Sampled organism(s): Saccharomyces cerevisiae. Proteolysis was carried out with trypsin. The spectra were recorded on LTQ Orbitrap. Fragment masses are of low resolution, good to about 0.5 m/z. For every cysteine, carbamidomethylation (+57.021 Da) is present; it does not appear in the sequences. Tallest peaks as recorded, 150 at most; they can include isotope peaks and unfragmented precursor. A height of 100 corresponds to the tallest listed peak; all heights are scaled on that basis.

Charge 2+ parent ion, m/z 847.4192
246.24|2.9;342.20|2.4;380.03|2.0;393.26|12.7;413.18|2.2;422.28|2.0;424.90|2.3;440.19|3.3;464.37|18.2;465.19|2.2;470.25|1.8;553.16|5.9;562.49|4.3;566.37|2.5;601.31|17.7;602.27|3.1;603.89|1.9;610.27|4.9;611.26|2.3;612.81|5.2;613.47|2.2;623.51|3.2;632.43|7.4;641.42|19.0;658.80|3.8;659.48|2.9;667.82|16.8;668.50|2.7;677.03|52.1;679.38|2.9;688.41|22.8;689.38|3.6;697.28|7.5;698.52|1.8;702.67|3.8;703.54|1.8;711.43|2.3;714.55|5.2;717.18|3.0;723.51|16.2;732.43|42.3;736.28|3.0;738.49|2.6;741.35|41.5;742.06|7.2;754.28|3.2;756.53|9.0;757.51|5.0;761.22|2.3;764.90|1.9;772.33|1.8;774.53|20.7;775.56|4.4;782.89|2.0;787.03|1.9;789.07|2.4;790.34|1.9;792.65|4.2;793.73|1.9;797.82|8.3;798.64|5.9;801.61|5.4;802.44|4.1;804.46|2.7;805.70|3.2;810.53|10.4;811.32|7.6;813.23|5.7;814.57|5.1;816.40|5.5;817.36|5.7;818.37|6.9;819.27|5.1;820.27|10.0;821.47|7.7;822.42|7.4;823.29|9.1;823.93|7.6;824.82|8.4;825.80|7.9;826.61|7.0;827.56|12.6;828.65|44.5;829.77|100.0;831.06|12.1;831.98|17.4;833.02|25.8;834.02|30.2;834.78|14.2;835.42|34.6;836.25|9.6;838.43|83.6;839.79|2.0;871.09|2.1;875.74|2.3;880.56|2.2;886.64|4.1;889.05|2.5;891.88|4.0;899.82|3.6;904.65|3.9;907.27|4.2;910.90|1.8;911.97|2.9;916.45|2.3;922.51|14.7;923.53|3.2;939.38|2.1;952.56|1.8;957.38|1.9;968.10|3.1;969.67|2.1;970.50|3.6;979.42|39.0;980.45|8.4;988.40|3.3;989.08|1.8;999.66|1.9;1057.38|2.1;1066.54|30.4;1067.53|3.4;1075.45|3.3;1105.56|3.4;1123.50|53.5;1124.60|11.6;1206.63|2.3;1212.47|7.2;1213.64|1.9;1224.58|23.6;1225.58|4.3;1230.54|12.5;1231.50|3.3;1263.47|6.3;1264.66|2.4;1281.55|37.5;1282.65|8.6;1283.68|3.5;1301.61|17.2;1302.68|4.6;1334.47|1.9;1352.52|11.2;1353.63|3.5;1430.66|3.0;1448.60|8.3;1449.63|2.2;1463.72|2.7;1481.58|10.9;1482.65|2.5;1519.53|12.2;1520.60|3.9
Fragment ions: 246.24 is y2 | 342.20 is b3 | 393.26 is y3 | 413.18 is b4 | 464.37 is y4 | 465.19 is y4 isotope | 470.25 is b5 | 601.31 is y5 | 602.27 is y5 isotope | 610.27 is b7-18 | 611.26 is b7-18 isotope | 641.42 is y13(2+) | 667.82 is y14-18(2+) | 677.03 is y14(2+) | 688.41 is y6 | 689.38 is y6 isotope | 697.28 is b8-18 | 732.43 is y15-18(2+) | 741.35 is y15(2+) | 754.28 is b9-18 | 797.82 is y16(2+) | 817.36 is y7-18 | 818.37 is y7-17 | 835.42 is y7 | 836.25 is y7 isotope | 838.43 is p-18(2+) | 922.51 is y8 | 923.53 is y8 isotope | 979.42 is y9 | 980.45 is y9 isotope | 988.40 is b11-18 | 1066.54 is y10 | 1067.53 is y10 isotope | 1075.45 is b12-18 | 1105.56 is y11-18 | 1123.50 is y11 | 1124.60 is y11 isotope | 1206.63 is y12-18 | 1212.47 is b13-18 | 1213.64 is b13-18 isotope | 1224.58 is y12 | 1225.58 is y12 isotope | 1230.54 is b13 | 1231.50 is b13 isotope | 1281.55 is y13 | 1282.65 is y13 isotope | 1301.61 is b14 | 1302.68 is b14 isotope | 1352.52 is y14 | 1353.63 is y14 isotope | 1430.66 is b15-18 | 1448.60 is b15 | 1449.63 is b15 isotope | 1463.72 is y15-18 | 1481.58 is y15 | 1482.65 is y15 isotope
Ranked matches:
1) VIEAGTGSGSFSHAFAR, 99%
Elemental formula: C74H112N22O24
Error: +1.1 ppm
Intensity explained: 55%
Cleavages seen: 15 of 16
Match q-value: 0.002
Protein match: tRNA (adenine(58)-N(1))-methyltransferase catalytic subunit TRM61 (GCD14, P46959)
Neutral mass: 1692.824 Da